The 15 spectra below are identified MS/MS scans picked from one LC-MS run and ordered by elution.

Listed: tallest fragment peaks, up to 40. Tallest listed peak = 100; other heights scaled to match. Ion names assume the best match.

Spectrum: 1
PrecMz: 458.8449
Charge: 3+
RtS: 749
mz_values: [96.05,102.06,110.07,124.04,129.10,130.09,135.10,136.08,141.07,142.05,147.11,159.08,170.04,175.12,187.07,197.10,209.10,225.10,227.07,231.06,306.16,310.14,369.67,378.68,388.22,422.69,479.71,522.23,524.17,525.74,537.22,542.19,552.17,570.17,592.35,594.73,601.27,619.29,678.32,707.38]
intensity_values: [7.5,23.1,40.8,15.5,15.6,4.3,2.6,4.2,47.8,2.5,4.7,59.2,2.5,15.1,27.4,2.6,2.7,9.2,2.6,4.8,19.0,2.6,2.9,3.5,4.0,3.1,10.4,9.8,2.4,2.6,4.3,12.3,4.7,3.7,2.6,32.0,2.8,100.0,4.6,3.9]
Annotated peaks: [(175.12, "y1"), (306.16, "y2"), (522.23, "y4"), (619.29, "y5"), (378.68, "y6^2"), (479.71, "y8^2"), (537.22, "y9^2"), (594.73, "y10^2"), (187.07, "b2"), (601.27, "y5-H2O"), (369.67, "y6-H2O^2"), (159.08, "a2"), (197.10, "int. SH-CO"), (225.10, "int. SH"), (231.06, "int. DD"), (102.06, "immonium E"), (110.07, "immonium H")]
Putative peptide: GEDDDSHPSEMR
Probability correct: 0.99
Modifications: none
From protein: PITH domain-containing protein 1 (PITHD1, Q9GZP4)
Observed mass: 1373.513 Da

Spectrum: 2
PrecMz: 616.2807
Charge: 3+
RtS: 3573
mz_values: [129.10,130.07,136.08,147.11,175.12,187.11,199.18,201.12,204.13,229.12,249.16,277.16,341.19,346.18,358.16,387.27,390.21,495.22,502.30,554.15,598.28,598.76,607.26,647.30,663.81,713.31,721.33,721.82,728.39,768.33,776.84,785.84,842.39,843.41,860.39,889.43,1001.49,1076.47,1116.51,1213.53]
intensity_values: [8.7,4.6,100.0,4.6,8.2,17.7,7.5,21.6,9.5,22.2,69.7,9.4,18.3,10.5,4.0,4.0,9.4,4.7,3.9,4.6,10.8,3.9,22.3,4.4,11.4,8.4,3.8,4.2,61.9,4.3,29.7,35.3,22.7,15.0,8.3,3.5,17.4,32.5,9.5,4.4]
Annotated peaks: [(147.11, "y1"), (204.13, "y2"), (341.19, "y3"), (713.31, "y6"), (860.39, "y7"), (495.22, "y8^2"), (1076.47, "y9"), (1213.53, "y10"), (607.26, "y10^2"), (663.81, "y11^2"), (721.33, "y12^2"), (785.84, "y13^2"), (842.39, "y14^2"), (277.16, "b2"), (129.10, "y1-H2O"), (187.11, "y2-NH3"), (776.84, "y13-H2O^2"), (1116.51, "b9-H2O"), (249.16, "a2"), (201.12, "int. DL-CO"), (229.12, "int. DL"), (358.16, "int. LED"), (136.08, "immonium Y")]
Putative peptide: YLEDLHSEFDEQHGK
Probability correct: 0.99
Modifications: none
From protein: Vesicle-trafficking protein SEC22b (SEC22B, O75396)
Observed mass: 1845.820 Da

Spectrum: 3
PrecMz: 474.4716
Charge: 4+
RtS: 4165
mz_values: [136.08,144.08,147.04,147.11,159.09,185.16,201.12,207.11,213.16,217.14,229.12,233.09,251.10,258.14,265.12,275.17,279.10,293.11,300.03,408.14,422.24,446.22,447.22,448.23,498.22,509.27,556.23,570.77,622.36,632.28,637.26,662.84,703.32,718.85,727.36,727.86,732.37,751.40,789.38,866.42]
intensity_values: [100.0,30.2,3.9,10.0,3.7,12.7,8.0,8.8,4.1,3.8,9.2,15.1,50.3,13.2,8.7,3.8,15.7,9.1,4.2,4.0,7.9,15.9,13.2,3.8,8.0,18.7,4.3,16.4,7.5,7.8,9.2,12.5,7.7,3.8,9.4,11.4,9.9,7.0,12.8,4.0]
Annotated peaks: [(147.11, "y1"), (275.17, "y2"), (422.24, "y3"), (509.27, "y4"), (622.36, "y5"), (866.42, "y7"), (570.77, "y9^2"), (662.84, "y11^2"), (727.36, "y12^2"), (279.10, "b2"), (637.26, "b10^2"), (258.14, "y2-NH3"), (251.10, "a2"), (201.12, "int. LS"), (229.12, "int. DL"), (265.12, "int. YE-CO"), (293.11, "int. YE"), (408.14, "int. DYE"), (136.08, "immonium Y")]
Putative peptide: YDYEAIHHEDLSFQK
Probability correct: 0.99
Modifications: none
From protein: Tyrosine-protein kinase HCK (HCK, P08631)
Observed mass: 1893.857 Da

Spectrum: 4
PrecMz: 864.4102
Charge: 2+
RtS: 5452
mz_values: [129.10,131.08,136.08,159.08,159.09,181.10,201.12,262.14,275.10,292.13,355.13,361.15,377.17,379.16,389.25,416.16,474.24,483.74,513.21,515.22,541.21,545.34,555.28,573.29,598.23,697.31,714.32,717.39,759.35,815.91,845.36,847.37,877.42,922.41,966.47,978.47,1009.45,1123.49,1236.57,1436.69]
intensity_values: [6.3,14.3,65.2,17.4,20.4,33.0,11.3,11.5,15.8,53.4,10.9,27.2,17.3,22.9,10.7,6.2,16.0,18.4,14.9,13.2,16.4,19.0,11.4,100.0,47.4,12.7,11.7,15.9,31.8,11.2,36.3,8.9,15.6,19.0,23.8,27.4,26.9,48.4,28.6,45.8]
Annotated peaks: [(262.14, "y2"), (377.17, "y3"), (573.29, "y5"), (759.35, "y7"), (922.41, "y8"), (1009.45, "y9"), (1123.49, "y10"), (1236.57, "y11"), (1436.69, "y13"), (292.13, "b2"), (379.16, "b3"), (129.10, "y1-H2O"), (555.28, "y5-H2O"), (275.10, "b2-NH3"), (361.15, "b3-H2O"), (474.24, "b4-H2O"), (201.12, "int. SL"), (136.08, "immonium Y")]
Putative peptide: YQSLLNSYGEPVDDK
Probability correct: 0.99
Modifications: none
From protein: Dynamin-1-like protein (DNM1L, O00429)
Observed mass: 1726.806 Da

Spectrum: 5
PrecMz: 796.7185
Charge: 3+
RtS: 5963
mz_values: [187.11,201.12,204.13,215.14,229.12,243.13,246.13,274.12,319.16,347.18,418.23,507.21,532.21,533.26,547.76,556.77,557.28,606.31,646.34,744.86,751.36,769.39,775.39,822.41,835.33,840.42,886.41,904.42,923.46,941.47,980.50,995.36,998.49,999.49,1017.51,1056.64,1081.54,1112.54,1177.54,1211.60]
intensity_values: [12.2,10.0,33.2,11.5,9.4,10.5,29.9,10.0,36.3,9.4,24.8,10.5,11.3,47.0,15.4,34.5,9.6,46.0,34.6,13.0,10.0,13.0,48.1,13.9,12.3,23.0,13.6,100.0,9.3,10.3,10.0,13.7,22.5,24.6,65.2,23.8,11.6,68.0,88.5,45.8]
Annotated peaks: [(204.13, "y2"), (319.16, "y3"), (418.23, "y4"), (533.26, "y5"), (646.34, "y6"), (775.39, "y7"), (904.42, "y8"), (1017.51, "y9"), (1177.54, "y10"), (187.11, "b2"), (769.39, "b8"), (840.42, "b9"), (941.47, "b10"), (998.49, "b11"), (1112.54, "b12"), (556.77, "b12^2"), (1211.60, "b13"), (606.31, "b13^2"), (886.41, "y8-H2O"), (822.41, "b9-H2O"), (923.46, "b10-H2O"), (547.76, "b12-H2O^2"), (201.12, "int. SI"), (215.14, "int. IE-CO"), (229.12, "int. ID"), (243.13, "int. IE"), (246.13, "int. C(+57.02)I-CO"), (274.12, "int. C(+57.02)I"), (532.21, "int. C(+57.02)IEE"), (999.49, "b11 13C")]
Putative peptide: VSISHSASATGNVC(+57.02)IEEIDVDGK
Probability correct: 0.99
Modifications: carbamidomethylation on C14
From protein: Lamin-B1 (LMNB1, P20700)
Observed mass: 2387.134 Da

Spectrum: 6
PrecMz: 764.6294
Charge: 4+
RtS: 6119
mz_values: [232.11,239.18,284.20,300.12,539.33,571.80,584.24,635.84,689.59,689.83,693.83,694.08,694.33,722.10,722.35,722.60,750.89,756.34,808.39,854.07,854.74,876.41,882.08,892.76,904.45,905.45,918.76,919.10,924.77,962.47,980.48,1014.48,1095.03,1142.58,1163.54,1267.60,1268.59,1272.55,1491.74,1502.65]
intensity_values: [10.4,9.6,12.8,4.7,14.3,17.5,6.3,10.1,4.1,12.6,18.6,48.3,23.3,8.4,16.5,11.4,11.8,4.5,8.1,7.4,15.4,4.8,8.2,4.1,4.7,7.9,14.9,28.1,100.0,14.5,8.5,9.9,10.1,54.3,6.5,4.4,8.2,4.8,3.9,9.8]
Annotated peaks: [(1142.58, "y10"), (571.80, "y10^2"), (635.84, "y11^2"), (750.89, "y13^2"), (808.39, "y14^2"), (1095.03, "y19^2"), (1163.54, "y20^2"), (854.07, "y22^3"), (924.77, "y24^3"), (693.83, "y24^4"), (962.47, "y25^3"), (722.10, "y25^4"), (284.20, "b3"), (300.12, "int. PDS"), (584.24, "int. PDSFH"), (694.08, "y24^4 13C"), (694.33, "y24^4 13C2"), (722.35, "y25^4 13C"), (722.60, "y25^4 13C2")]
Putative peptide: GLLPDSFHTETLEDTEKPSVNERPSEK
Probability correct: 0.90
Modifications: none
Observed mass: 3054.488 Da

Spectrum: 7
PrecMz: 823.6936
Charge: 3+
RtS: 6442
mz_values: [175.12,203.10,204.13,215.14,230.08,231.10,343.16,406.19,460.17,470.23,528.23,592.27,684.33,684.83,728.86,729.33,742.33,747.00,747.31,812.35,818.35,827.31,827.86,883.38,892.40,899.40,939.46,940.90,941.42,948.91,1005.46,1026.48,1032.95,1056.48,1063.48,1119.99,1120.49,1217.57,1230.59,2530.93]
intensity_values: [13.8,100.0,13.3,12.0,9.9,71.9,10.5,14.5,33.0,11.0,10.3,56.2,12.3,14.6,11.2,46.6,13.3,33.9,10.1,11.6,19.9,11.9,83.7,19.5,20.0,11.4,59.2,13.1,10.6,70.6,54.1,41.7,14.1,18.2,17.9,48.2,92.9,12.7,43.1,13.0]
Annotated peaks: [(175.12, "y1"), (406.19, "y3"), (592.27, "y4"), (729.33, "y5"), (939.46, "y7"), (470.23, "y7^2"), (1026.48, "y8"), (1230.59, "y10"), (684.33, "y11^2"), (827.86, "y14^2"), (948.91, "y16^2"), (1005.46, "y17^2"), (1119.99, "y19^2"), (747.00, "y19^3"), (231.10, "b2"), (460.17, "b4"), (883.38, "y15-NH3^2"), (203.10, "a2"), (230.08, "int. ND"), (343.16, "int. NDL"), (684.83, "y11^2 13C"), (1120.49, "y19^2 13C")]
Putative peptide: TENDLNQGDDHGFSPLHWAC(+57.02)R
Probability correct: 0.99
Modifications: carbamidomethylation on C20
From protein: Scaffold protein ILK (ILK, Q13418)
Observed mass: 2468.059 Da

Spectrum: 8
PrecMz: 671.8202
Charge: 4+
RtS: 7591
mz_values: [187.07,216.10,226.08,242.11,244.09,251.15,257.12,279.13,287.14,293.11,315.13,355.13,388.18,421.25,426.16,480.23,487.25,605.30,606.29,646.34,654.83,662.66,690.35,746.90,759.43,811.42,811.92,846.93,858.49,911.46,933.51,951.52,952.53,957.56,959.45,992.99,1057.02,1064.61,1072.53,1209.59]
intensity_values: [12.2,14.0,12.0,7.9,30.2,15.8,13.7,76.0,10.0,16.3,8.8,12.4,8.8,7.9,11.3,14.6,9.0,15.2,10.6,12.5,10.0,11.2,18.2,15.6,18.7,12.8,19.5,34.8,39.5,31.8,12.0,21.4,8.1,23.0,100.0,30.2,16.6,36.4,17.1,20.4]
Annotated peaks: [(959.45, "y8"), (480.23, "y8^2"), (1072.53, "y9"), (1209.59, "y10"), (605.30, "y10^2"), (654.83, "y11^2"), (690.35, "y12^2"), (746.90, "y13^2"), (811.42, "y14^2"), (846.93, "y15^2"), (911.46, "y16^2"), (992.99, "y17^2"), (1057.02, "y19^2"), (257.12, "b3"), (426.16, "b5-NH3"), (187.07, "int. EG"), (216.10, "int. NE-CO"), (226.08, "int. NE-H2O"), (244.09, "int. NE"), (251.15, "int. HL"), (293.11, "int. YE"), (315.13, "int. ANE"), (421.25, "int. LAVH"), (811.92, "y14^2 13C")]
Putative peptide: AANEGEGAYEAELAVHLPQGAHYMR
Probability correct: 0.99
Modifications: none
From protein: Integrin alpha-IIb (ITGA2B, P08514)
Observed mass: 2683.252 Da

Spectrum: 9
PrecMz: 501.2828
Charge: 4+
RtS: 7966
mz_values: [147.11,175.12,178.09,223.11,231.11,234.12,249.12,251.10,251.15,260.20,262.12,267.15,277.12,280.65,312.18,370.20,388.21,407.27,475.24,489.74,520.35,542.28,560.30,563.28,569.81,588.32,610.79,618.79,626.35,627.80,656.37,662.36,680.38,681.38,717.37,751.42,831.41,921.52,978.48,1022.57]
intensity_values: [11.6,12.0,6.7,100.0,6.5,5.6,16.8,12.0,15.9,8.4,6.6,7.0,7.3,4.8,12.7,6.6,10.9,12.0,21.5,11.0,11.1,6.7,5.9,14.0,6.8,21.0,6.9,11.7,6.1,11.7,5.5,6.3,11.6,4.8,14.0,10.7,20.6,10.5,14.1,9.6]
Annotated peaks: [(147.11, "y1"), (260.20, "y2"), (407.27, "y3"), (520.35, "y4"), (680.38, "y5"), (751.42, "y6"), (921.52, "y8"), (1022.57, "y9"), (251.15, "b2"), (388.21, "b3"), (560.30, "b5"), (280.65, "b5^2"), (569.81, "b11^2"), (626.35, "b12^2"), (656.37, "y12-H2O^2"), (370.20, "b3-H2O"), (542.28, "b5-H2O")]
Putative peptide: LHHATILGHTGLAC(+57.02)LFLK
Probability correct: 0.99
Modifications: carbamidomethylation on C14
From protein: Arf-GAP with coiled-coil, ANK repeat and PH domain-containing protein 1 (ACAP1, Q15027)
Observed mass: 2001.102 Da

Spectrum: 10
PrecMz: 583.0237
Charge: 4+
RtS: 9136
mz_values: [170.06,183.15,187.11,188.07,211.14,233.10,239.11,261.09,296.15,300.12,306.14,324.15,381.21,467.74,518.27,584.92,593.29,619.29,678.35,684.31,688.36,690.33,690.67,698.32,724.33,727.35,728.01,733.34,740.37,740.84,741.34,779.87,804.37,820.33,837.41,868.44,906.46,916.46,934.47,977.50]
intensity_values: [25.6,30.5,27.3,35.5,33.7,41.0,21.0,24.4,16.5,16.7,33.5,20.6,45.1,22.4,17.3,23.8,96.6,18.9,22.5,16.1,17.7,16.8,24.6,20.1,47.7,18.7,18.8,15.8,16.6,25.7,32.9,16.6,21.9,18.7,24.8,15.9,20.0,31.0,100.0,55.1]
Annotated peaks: [(381.21, "y3"), (593.29, "y5"), (724.33, "y6"), (837.41, "y7"), (934.47, "y8"), (467.74, "y8^2"), (690.33, "y16^3"), (733.34, "y17^3"), (261.09, "b2"), (916.46, "y8-H2O"), (233.10, "a2"), (183.15, "int. PL-CO"), (211.14, "int. PL"), (296.15, "int. HW-CO"), (300.12, "int. PDS"), (324.15, "int. HW"), (690.67, "y16^3 13C")]
Putative peptide: MEFNHLYHWHPLMPDSFK
Probability correct: 0.90
Modifications: none
From protein: Prostaglandin G/H synthase 1 (PTGS1, P23219)
Observed mass: 2328.066 Da

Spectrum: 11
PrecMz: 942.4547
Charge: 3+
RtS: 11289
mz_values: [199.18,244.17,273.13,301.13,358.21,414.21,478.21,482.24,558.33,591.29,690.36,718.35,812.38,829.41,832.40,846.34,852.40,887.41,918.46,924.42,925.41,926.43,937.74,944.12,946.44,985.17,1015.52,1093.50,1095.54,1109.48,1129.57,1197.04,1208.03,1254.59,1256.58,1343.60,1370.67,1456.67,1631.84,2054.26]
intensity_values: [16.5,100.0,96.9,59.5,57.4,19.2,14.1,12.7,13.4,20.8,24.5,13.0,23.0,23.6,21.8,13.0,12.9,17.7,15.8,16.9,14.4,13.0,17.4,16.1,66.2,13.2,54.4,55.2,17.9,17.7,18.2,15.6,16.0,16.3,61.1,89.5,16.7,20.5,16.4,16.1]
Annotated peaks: [(244.17, "y2"), (358.21, "y3"), (558.33, "y5"), (718.35, "y6"), (832.40, "y7"), (946.44, "y8"), (1093.50, "y9"), (1343.60, "y11"), (1456.67, "y12"), (829.41, "b8"), (1256.58, "b12"), (812.38, "b8-NH3"), (199.18, "a2")]
Putative peptide: ILNSASDQPSENLISYFNNC(+57.02)TVNPK
Probability correct: 0.90
Modifications: carbamidomethylation on C20
From protein: Retinoblastoma-associated protein (RB1, P06400)
Observed mass: 2824.342 Da

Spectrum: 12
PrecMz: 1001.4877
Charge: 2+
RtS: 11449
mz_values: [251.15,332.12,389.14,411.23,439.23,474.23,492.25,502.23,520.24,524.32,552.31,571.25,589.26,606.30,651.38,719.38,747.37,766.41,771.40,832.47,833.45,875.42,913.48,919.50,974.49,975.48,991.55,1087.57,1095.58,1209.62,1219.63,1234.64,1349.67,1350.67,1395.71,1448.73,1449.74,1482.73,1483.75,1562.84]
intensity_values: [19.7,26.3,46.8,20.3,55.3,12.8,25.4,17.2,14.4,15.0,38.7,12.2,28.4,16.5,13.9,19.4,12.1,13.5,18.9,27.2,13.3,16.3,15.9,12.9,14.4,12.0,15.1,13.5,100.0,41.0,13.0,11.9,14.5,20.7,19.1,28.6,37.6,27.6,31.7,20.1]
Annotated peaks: [(771.40, "y8"), (1095.58, "y11"), (1209.62, "y12"), (1395.71, "y13"), (1482.73, "y14"), (520.24, "b5"), (332.12, "b3-H2O"), (389.14, "b4-H2O"), (502.23, "b5-H2O"), (589.26, "b6-H2O"), (492.25, "a5"), (606.30, "int. PNLSGH"), (1483.75, "y14 13C")]
Putative peptide: EGYGLSWNPNLSGHLLSAS
Probability correct: 0.90
Modifications: none
From protein: Histone-binding protein RBBP4 (RBBP4, Q09028)
Observed mass: 2000.961 Da
Looks chimeric with: TSLHIVDFLVQNSGNLDK (2+), giving b4 439.23, b5 552.31, b6 651.38, y7 747.37, b7 766.41, y8 875.42, b8 913.48, y9 974.49, y10 1087.57, y11 1234.64, y12 1349.67

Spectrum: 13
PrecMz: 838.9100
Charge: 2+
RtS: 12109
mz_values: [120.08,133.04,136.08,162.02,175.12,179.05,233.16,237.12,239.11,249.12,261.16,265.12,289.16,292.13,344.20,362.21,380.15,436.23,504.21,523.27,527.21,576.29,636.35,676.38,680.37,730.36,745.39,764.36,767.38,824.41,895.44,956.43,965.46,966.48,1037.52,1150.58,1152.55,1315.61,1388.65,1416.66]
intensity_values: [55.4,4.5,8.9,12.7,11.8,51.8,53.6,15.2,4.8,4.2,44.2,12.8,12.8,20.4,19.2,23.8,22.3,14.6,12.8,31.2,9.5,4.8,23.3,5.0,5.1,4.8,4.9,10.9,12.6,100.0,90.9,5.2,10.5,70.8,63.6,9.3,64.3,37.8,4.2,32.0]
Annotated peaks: [(175.12, "y1"), (289.16, "y3"), (436.23, "y4"), (523.27, "y5"), (636.35, "y6"), (767.38, "y7"), (824.41, "y8"), (895.44, "y9"), (966.48, "y10"), (1037.52, "y11"), (1152.55, "y12"), (1315.61, "y13"), (1416.66, "y14"), (261.16, "b2"), (362.21, "b3"), (1388.65, "b13"), (344.20, "b3-H2O"), (764.36, "b7-H2O"), (233.16, "a2"), (237.12, "int. TY-CO"), (249.12, "int. FT"), (265.12, "int. TY"), (292.13, "int. SFG"), (380.15, "int. TYD"), (527.21, "int. FTYD"), (120.08, "immonium F"), (136.08, "immonium Y")]
Putative peptide: LFTYDAAAGMLSFGGR
Probability correct: 0.99
Modifications: none
From protein: Actin-related protein 2/3 complex subunit 1B (ARPC1B, O15143)
Observed mass: 1675.805 Da

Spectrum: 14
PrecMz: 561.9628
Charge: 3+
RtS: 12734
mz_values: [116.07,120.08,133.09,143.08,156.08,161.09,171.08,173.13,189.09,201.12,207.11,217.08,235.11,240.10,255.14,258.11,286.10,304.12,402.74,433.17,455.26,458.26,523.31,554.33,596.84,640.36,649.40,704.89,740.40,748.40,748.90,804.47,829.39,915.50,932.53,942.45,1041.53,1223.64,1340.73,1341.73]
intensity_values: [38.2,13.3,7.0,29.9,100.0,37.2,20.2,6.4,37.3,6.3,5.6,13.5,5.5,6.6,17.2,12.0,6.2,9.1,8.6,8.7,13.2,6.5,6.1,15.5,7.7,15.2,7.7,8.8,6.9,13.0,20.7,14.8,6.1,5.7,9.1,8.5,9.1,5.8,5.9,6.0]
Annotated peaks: [(156.08, "y1"), (255.14, "y2"), (455.26, "y4"), (554.33, "y5"), (804.47, "y7"), (402.74, "y7^2"), (932.53, "y8"), (523.31, "y9^2"), (596.84, "y10^2"), (640.36, "y11^2"), (704.89, "y12^2"), (748.40, "y13^2"), (189.09, "b2"), (649.40, "y6-H2O"), (915.50, "y8-NH3"), (458.26, "y8-NH3^2"), (171.08, "b2-H2O"), (258.11, "b3-H2O"), (161.09, "a2"), (173.13, "int. SL-CO"), (201.12, "int. SL"), (207.11, "int. SF-CO"), (217.08, "int. SE"), (235.11, "int. SF"), (286.10, "int. SES-H2O"), (304.12, "int. SES"), (120.08, "immonium F"), (748.90, "y13^2 13C")]
Putative peptide: STSESFIQHIVSLVH
Probability correct: 0.99
Modifications: none
From protein: Bcl-2-associated transcription factor 1 (BCLAF1, Q9NYF8)
Observed mass: 1682.867 Da

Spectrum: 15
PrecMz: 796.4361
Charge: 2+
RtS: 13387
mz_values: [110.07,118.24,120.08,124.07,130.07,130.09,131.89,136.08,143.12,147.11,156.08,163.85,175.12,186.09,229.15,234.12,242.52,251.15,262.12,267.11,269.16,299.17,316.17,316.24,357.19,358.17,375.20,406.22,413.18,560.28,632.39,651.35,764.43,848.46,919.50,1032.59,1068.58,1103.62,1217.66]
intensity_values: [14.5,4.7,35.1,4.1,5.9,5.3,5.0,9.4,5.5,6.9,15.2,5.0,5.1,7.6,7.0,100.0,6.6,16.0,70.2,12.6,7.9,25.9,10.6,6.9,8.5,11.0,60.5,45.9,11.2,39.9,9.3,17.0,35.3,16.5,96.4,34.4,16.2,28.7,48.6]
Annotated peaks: [(156.08, "y1"), (269.16, "y2"), (406.22, "y3"), (632.39, "y5"), (848.46, "y7"), (919.50, "y8"), (1032.59, "y9"), (1103.62, "y10"), (1217.66, "y11"), (262.12, "b2"), (375.20, "b3"), (560.28, "b5"), (251.15, "y2-H2O"), (357.19, "b3-H2O"), (358.17, "b3-NH3"), (234.12, "a2"), (186.09, "int. NA"), (299.17, "int. LNA"), (110.07, "immonium H"), (120.08, "immonium F")]
Putative peptide: NFLNAIATDIIHLH
Probability correct: 0.99
Modifications: none
From protein: ATP-binding cassette sub-family F member 3 (ABCF3, Q9NUQ8)
Observed mass: 1590.858 Da

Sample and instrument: The sample originates from Homo sapiens. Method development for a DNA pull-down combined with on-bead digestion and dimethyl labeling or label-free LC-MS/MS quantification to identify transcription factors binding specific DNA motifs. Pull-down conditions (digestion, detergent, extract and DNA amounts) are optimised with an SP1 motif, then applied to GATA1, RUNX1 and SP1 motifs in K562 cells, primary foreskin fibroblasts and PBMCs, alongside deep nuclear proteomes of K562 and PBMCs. Sample conditions: material: peripheral blood mononuclear cell nuclear extract; treatment: none (nuclear proteome); extract: nuclear extract, FASP digest; method: label-free, SAX fractionation; fraction: SAX pH 4. Fragmentation was carried out by HCD.